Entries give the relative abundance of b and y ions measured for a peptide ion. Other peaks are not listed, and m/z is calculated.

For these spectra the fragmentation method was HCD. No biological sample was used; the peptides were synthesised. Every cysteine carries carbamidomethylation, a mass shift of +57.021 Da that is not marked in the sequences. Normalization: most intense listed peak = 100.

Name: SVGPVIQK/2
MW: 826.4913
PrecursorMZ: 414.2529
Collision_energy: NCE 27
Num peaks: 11
147.113 6 y1
187.108 44 b2
244.129 6 b3
275.171 13 y2
292.692 15 y5(2+)
321.203 19 y6(2+)
370.737 2 y7(2+)
388.255 13 y3
487.324 6 y4
584.377 11 y5
641.398 100 y6

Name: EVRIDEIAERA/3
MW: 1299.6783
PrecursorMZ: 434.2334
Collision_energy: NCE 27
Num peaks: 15
223.622 5 y4(2+)
246.156 4 y2
280.164 4 y5(2+)
371.690 1 b6(2+)
375.199 24 y3
385.219 3 b3
428.232 2 b7(2+)
446.236 100 y4
536.791 8 y9(2+)
559.320 14 y5
586.325 2 y10(2+)
613.330 6 b5
688.362 3 y6
742.373 29 b6
855.457 2 b7

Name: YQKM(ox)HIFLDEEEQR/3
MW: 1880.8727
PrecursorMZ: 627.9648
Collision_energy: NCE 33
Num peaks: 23
175.119 33 y1
292.129 23 b2
303.178 20 y2
352.663 14 b5(2+)
409.205 20 b6(2+)
420.224 6 b3
432.220 15 y3
482.739 14 b7(2+)
539.281 6 b8(2+)
561.263 33 y4
596.795 6 b9(2+)
658.318 14 y10(2+)
690.305 54 y5
704.318 25 b5
731.835 8 y11(2+)
795.883 14 y12(2+)
805.332 100 y6
817.403 6 b6
918.416 79 y7
964.471 7 b7
1065.485 93 y8
1178.569 12 y9
1315.628 6 y10

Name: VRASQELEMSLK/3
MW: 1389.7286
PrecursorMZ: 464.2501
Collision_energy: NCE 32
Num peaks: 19
147.113 51 y1
207.627 2 b4(2+)
256.177 10 b2
260.197 22 y2
271.656 3 b5(2+)
327.214 7 b3
336.177 4 b6(2+)
347.229 34 y3
360.702 2 y6(2+)
414.246 26 b4
457.241 2 b8(2+)
478.269 50 y4
542.305 59 b5
607.312 75 y5
671.347 100 b6
720.396 39 y6
784.431 8 b7
849.439 11 y7
913.474 4 b8

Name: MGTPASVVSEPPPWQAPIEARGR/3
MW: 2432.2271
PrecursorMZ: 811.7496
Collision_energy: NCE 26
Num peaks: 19
189.069 3 b2
232.140 2 y2
290.117 9 b3
399.733 2 y7(2+)
458.207 4 b5
545.239 3 b6
640.847 2 y11(2+)
644.307 4 b7
689.373 6 y12(2+)
737.899 100 y13(2+)
802.421 14 y14(2+)
830.408 6 b9
845.937 52 y15(2+)
895.471 63 y16(2+)
945.005 20 y17(2+)
988.521 33 y18(2+)
1024.040 13 y19(2+)
1072.566 30 y20(2+)
1151.601 3 y22(2+)

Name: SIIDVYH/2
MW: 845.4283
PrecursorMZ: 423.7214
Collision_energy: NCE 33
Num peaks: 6
156.077 100 y1
201.123 27 b2
319.140 55 y2
418.208 17 y3
533.235 31 y4
646.320 49 y5

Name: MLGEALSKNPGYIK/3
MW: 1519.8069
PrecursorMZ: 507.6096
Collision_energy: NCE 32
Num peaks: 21
147.113 22 y1
245.132 15 b2
260.197 16 y2
289.171 2 y5(2+)
302.153 2 b3
410.240 2 y7(2+)
423.260 4 y3
453.756 8 y8(2+)
480.282 4 y4
510.298 13 y9(2+)
545.816 23 y10(2+)
577.334 45 y5
610.338 9 y11(2+)
638.848 100 y12(2+)
691.377 23 y6
695.390 51 y13(2+)
702.349 4 b7
819.472 17 y7
906.504 59 y8
1019.588 15 y9
1090.625 10 y10

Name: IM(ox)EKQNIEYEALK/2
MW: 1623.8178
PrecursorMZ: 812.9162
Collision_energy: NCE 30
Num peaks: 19
147.113 46 y1
260.197 46 y2
261.127 31 b2
331.234 46 y3
390.169 38 b3
460.277 31 y4
618.335 46 y10(2+)
623.340 38 y5
646.323 8 b5
647.803 46 b10(2+)
682.856 38 y11(2+)
752.383 54 y6
756.374 100 y12(2+)
865.467 15 y7
979.509 69 y8
1002.492 31 b8
1107.568 100 y9
1235.663 46 y10
1364.706 69 y11

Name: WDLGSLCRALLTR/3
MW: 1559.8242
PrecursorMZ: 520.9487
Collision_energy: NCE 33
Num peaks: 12
175.119 10 y1
276.167 2 y2
302.114 15 b2
365.240 1 y6(2+)
389.251 4 y3
445.255 5 y7(2+)
501.797 7 y8(2+)
545.313 10 y9(2+)
573.372 5 y5
573.824 68 y10(2+)
630.366 100 y11(2+)
687.880 98 y12(2+)